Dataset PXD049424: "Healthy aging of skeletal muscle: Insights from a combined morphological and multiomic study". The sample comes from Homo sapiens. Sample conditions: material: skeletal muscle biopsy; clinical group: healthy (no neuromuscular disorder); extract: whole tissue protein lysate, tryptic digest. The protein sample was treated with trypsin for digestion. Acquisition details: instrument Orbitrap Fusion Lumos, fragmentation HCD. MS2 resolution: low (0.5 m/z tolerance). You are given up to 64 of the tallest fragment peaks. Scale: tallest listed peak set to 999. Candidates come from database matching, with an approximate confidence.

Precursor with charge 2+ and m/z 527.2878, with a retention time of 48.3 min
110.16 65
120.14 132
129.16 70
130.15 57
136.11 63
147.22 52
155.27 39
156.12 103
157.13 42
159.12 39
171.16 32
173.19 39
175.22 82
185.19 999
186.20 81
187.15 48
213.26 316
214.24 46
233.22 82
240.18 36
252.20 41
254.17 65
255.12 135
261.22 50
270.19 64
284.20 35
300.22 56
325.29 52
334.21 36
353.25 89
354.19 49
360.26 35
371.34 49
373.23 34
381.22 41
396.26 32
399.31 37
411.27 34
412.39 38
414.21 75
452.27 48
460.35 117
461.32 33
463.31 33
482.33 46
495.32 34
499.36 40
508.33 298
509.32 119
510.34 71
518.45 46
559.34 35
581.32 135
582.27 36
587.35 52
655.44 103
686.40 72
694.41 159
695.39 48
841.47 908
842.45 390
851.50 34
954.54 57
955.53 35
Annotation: 156.12 is y1, 255.12 is y2, 411.27 is y4, 508.33 is y5, 655.44 is y6, 841.47 is y8, 954.54 is y9, 213.26 is b2, 270.19 is b3, 399.31 is b4, 252.20 is b3-18, 381.22 is b4-18, 185.19 is a2, 371.34 is a4, 110.16 is imm(H), 120.14 is imm(F), 509.32 is y5 13C, 842.45 is y8 13C, 955.53 is y9 13C
Peptide call: VIGEFPGVVH (near certain, 99%)
Modified residues: none
Formula: C50H76N12O13
Calculated monoisotopic mass: 1052.5655 Da
Intensity explained: 61%
Bonds covered: 8 of 9
Source protein: Nebulin (NEB, P20929)
Measured neutral mass: 1052.561 Da